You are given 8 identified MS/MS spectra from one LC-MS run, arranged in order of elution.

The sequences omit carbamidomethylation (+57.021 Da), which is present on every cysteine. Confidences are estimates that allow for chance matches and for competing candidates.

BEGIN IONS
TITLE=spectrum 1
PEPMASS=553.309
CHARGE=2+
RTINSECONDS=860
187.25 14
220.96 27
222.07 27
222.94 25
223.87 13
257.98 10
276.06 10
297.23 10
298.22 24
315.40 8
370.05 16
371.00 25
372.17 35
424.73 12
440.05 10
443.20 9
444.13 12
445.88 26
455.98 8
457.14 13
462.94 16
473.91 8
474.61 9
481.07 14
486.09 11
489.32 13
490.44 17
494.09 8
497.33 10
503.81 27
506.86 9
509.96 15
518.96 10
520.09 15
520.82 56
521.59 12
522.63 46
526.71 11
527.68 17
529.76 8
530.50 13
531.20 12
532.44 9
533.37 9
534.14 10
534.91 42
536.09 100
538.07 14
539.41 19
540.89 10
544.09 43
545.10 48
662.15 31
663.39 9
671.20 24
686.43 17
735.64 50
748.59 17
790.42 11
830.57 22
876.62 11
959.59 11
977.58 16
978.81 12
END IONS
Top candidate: KTKLTEEEK (0.90)
Matched intensity: 11%
Protein's organism: Bos taurus
Order taken from the database: L4-T5
Fragment annotation: prec-H2O++ (544.09) | b7 (830.57) | y6 (748.59) | y8 (977.58) | b8 (959.59) | y7 (876.62) | y4 (534.14) | y2 (276.06)

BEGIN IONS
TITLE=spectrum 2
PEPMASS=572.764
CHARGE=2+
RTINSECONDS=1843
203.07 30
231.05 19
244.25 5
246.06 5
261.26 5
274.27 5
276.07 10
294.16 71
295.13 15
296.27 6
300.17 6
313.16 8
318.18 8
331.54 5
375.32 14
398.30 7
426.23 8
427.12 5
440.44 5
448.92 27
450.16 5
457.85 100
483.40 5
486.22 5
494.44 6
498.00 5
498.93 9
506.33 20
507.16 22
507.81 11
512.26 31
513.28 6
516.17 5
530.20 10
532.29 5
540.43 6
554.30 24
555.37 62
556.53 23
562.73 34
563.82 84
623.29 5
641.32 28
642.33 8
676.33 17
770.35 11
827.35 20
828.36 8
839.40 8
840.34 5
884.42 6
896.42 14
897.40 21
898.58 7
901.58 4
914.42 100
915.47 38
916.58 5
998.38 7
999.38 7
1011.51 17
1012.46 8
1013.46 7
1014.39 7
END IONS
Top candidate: MVSWEHNNK (0.99)
Matched intensity: 57%
Protein's organism: Thermaerobacillus caldiproteolyticus
Order taken from the database: none
Fragment annotation: y7++ (457.85) | y7 (914.42) | prec-H2O++ (563.82) | y7 13C (915.47) | y4 (512.26) | a2 (203.07) | y5 (641.32) | y7-H2O++ (448.92) | y8++ (507.16) | y7-NH3 (897.40) | y6 (827.35) | b2 (231.05) | y3 (375.32) | y7-H2O (896.42) | b6 (770.35) | y6 13C (828.36) | b3 (318.18) | y5 13C (642.33) | y7-NH3 13C (898.58) | b8 (998.38) | y4 13C (513.28) | b7 (884.42) | b3-H2O (300.17) | y5-H2O (623.29) | b4-H2O (486.22) | y2 (261.26)

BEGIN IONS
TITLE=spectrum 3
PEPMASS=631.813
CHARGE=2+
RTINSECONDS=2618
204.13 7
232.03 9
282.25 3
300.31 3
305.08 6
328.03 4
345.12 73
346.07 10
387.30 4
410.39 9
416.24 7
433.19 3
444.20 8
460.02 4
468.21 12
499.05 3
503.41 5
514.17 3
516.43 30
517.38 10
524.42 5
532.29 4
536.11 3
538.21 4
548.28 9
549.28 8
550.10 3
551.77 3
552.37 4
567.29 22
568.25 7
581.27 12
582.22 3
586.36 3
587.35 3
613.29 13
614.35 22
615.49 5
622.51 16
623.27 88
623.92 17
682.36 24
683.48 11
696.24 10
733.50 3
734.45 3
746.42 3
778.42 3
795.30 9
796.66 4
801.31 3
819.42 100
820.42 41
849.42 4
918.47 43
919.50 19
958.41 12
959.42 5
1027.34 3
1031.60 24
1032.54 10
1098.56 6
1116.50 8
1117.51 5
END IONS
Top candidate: CALVHDVYSAK (0.99)
Matched intensity: 77%
Protein's organism: Thermaerobacillus caldiproteolyticus
Order taken from the database: S9-A10
Fragment annotation: y7 (819.42) | prec-H2O++ (623.27) | b3 (345.12) | y8 (918.47) | y7 13C (820.42) | y9++ (516.43) | y9 (1031.60) | y6 (682.36) | y5 (567.29) | y8 13C (919.50) | y4 (468.21) | b5 (581.27) | b8 (958.41) | y6 13C (683.48) | b6 (696.24) | y9 13C (1032.54) | b7 (795.30) | y7++ (410.39) | b2 (232.03) | b4 (444.20) | b10 (1116.50) | a4 (416.24) | a2 (204.13) | y5 13C (568.25) | y3 (305.08) | b10-H2O (1098.56) | b10 13C (1117.51) | b8 13C (959.42) | b5 13C (582.22) | y10++ (551.77) | y7-H2O (801.31) | b9-H2O (1027.34)

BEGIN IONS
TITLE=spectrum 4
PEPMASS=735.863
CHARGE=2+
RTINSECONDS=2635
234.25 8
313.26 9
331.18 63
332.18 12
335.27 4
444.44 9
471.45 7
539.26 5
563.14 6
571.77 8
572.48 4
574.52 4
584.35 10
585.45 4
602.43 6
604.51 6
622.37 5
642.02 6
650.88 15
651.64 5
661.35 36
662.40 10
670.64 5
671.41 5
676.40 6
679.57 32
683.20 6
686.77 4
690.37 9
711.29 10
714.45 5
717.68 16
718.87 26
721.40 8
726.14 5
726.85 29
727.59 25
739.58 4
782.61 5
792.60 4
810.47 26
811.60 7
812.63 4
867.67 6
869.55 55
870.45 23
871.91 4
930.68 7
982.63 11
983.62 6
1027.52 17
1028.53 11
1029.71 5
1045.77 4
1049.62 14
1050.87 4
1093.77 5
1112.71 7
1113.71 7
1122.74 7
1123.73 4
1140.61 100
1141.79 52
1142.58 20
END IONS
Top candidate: LGGTCLHAGCIPSK (0.99)
Matched intensity: 70%
Protein's organism: Thermaerobacillus caldiproteolyticus
Order taken from the database: H7-A8, S13-K14
Fragment annotation: b11 (1140.61) | y3 (331.18) | y8 (869.55) | b11 13C (1141.79) | y6 (661.35) | y13++ (679.57) | prec-H2O++ (726.85) | b8 (810.47) | y8 13C (870.45) | y10 (1142.58) | b10 (1027.52) | y12++ (650.88) | b10 13C (1028.53) | y9 (982.63) | y6 13C (662.40) | b6-H2O (584.35) | y3-H2O (313.26) | y4 (444.44) | y10++ (571.77) | y2 (234.25) | b7-H2O (721.40) | b8 13C (811.60) | y9 13C (983.62) | b6 (602.43) | y5 (604.51) | y7-H2O (714.45) | y11++ (622.37) | b6-H2O 13C (585.45) | b8-H2O (792.60) | a6 (574.52)

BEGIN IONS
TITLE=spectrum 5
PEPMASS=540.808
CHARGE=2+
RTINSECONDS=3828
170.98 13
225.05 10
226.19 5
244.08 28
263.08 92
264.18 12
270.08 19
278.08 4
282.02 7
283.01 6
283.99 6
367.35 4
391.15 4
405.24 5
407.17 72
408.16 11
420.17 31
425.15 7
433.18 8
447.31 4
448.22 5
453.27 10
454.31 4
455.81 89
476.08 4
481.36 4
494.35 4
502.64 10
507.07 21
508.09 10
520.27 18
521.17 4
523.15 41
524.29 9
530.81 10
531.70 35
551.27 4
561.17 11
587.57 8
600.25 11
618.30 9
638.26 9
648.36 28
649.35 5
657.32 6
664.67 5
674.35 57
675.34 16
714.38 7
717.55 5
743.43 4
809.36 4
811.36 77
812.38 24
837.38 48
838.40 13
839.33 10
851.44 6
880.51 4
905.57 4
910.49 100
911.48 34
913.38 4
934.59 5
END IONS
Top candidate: AVVYQIYPK (0.99)
Matched intensity: 63%
Protein's organism: Thermaerobacillus caldiproteolyticus
Order taken from the database: A1-V2, P8-K9
Fragment annotation: y7 (910.49) | y7++ (455.81) | y6 (811.36) | y3 (407.17) | b6 (674.35) | b7 (837.38) | prec-H2O++ (531.70) | y7 13C (911.48) | y5 (648.36) | y2 (244.08) | y6 13C (812.38) | b3 (270.08) | y4 (520.27) | b6 13C (675.34) | b2 (170.98) | b7 13C (838.40) | b5 (561.17) | y3 13C (408.16) | b4 (433.18) | b6-NH3 (657.32) | y5 13C (649.35) | a4 (405.24) | y4 13C (521.17) | a7 (809.36)

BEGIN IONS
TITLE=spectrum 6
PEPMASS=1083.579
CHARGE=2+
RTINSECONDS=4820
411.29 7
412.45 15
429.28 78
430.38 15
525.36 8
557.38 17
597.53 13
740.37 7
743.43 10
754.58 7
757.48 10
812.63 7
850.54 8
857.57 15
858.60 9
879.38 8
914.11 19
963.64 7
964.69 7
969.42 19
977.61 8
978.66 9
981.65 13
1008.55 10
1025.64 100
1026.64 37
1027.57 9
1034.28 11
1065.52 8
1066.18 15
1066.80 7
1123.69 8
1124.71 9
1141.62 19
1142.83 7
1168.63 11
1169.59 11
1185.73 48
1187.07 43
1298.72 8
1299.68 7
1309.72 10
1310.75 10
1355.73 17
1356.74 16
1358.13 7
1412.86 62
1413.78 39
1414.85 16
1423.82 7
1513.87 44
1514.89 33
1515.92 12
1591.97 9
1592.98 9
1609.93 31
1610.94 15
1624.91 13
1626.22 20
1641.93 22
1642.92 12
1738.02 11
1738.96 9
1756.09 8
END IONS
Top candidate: VLQALQTGGLCPANWKPGQK (0.99)
Matched intensity: 79%
Order taken from the database: Q3-A4, P12-A13, P17-K20
Fragment annotation: y9 (1025.64) | y4 (429.28) | y13 (1412.86) | y10 (1185.73) | y14 (1513.87) | y13 13C (1413.78) | y9 13C (1026.64) | y14 13C (1514.89) | b15 (1609.93) | y15 (1641.93) | b11 (1141.62) | y5 (557.38) | y12 (1355.73) | y12 13C (1356.74) | y4 13C (430.38) | b4 (412.45) | y7 (857.57) | b15 13C (1610.94) | b10 (981.65) | y15-NH3 (1624.91) | y15 13C (1642.92) | y10-NH3 (1168.63) | b16 (1738.02) | y19++ (1034.28) | b13 13C (1310.75) | y6 (743.43) | y9-NH3 (1008.55) | b13 (1309.72) | y14++ (757.48) | y7 13C (858.60) | b11-NH3 (1124.71) | b15-H2O 13C (1592.98) | b16 13C (1738.96) | b15-H2O (1591.97) | b11-H2O (1123.69) | y11 (1298.72) | b5 (525.36) | b9-H2O (850.54) | y18++ (977.61) | b10-H2O (963.64) | b10-NH3 (964.69) | b14 (1423.82) | y11 13C (1299.68) | y4-H2O (411.29) | y15-H2O++ (812.63) | b7 (754.58)

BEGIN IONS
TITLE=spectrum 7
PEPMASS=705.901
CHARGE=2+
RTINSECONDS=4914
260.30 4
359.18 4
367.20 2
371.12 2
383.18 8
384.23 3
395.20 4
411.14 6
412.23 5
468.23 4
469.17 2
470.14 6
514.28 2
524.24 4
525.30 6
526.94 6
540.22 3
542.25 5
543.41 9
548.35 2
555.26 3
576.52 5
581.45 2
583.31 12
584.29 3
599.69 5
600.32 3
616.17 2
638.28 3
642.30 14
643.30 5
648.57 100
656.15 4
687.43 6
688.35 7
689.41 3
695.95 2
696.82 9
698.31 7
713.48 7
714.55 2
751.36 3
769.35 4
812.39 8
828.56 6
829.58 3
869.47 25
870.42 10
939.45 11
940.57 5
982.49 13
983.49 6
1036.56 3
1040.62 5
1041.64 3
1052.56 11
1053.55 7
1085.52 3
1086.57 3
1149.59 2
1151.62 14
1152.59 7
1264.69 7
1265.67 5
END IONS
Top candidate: DVRPDDLGAIVIK (0.99)
Matched intensity: 57%
Protein's organism: Thermaerobacillus caldiproteolyticus
Order taken from the database: V2-R3
Fragment annotation: y12++ (648.57) | b11 (1151.62) | b5 (583.31) | b10 (1052.56) | b9 (939.45) | y5 (543.41) | prec-H2O++ (696.82) | y7 (713.48) | b12 (1264.69) | b6 (698.31) | b11 13C (1152.59) | b10 13C (1053.55) | y8 (828.56) | y5-H2O (525.30) | y10 (1040.62) | b12 13C (1265.67) | b9 13C (940.57) | y2 (260.30) | y3 (359.18) | b4 (468.23) | y6 (600.32) | y8 13C (829.58) | b5 13C (584.29) | y10 13C (1041.64) | a5 (555.26) | b3 (371.12) | y7 13C (714.55)

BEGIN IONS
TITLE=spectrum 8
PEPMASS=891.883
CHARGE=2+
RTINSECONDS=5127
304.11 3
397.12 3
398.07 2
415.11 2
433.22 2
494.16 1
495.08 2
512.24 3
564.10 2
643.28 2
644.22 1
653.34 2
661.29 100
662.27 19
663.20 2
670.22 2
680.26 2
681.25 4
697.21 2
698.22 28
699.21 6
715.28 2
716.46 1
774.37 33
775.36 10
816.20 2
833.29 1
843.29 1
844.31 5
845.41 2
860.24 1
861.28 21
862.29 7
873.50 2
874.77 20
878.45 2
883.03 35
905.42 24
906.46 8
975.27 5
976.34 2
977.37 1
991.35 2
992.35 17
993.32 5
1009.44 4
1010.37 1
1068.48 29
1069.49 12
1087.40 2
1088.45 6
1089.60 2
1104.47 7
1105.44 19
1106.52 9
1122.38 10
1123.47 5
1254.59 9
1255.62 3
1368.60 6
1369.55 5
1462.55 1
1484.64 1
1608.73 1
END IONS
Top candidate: QGNDNWYMLPMEER (0.99)
Matched intensity: 85%
Protein's organism: Thermaerobacillus caldiproteolyticus
Order taken from the database: Q1-D4, P10-M11, E13-R14
Fragment annotation: y5 (661.29) | prec-H2O++ (883.03) | y6 (774.37) | y8 (1068.48) | b6-NH3 (698.22) | y7 (905.42) | b7-NH3 (861.28) | y5 13C (662.27) | b9-NH3 (1105.44) | b8-NH3 (992.35) | y8 13C (1069.49) | b9 (1122.38) | y6 13C (775.36) | b9-NH3 13C (1106.52) | y9 (1254.59) | y7 13C (906.46) | b9-H2O (1104.47) | b7-NH3 13C (862.29) | b6-NH3 13C (699.21) | y10 (1368.60) | b8-NH3 13C (993.32) | b9 13C (1123.47) | y10 13C (1369.55) | b8 (1009.44) | y2 (304.11) | y9 13C (1255.62) | b4-H2O (397.12) | b5-NH3 (512.24) | b7 (878.45) | y5-H2O (643.28) | y3 (433.22) | b8-H2O (991.35) | b6 (715.28) | b8 13C (1010.37) | b12-NH3 (1462.55)

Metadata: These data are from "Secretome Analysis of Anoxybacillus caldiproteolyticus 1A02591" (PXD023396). This sample is of Thermaerobacillus caldiproteolyticus origin. Recorded for this sample: strain: 1A02591; material: culture supernatant (secretome); medium: casein medium (0.3% casein, 0.2% yeast extract, artificial seawater, pH 7.5); time: 12 h growth at 55°C; extract: TCA/acetone precipitated proteins, trypsin digest; genome: JAEILW000000000. The sample was digested using trypsin. Fragmentation: CID; instrument: LTQ Orbitrap Elite. Fragment m/z values are accurate only to about 0.5.